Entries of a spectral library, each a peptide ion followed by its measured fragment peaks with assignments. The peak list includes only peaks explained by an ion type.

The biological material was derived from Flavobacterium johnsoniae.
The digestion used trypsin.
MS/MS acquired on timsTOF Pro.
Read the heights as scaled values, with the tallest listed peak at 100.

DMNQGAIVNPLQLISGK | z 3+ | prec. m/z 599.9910
291.1670 16 y3
325.1910 22 internal-NPL
428.2660 26 y8²⁺
485.2850 28 y9²⁺
517.3380 14 y5
617.2410 29 b6
628.3730 28 y6-NH3
645.3980 74 y6
646.3890 30 y13-H2O²⁺
710.4240 11 y14-H2O²⁺
719.4370 15 y14²⁺
730.3190 25 b7
758.4820 41 y7
829.3910 18 b8
855.5330 100 y8
969.5780 62 y9
Estimated confidence: 99%

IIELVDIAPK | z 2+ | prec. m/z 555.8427
244.1630 4 y2
356.2130 3 b3
399.2260 2 internal-VDIA
428.2840 16 y4
457.2300 2 internal-ELVD
642.3840 36 y6
755.4710 23 y7
866.4930 6 y8-H2O
884.5090 100 y8
997.5940 13 y9
Estimated confidence: 99%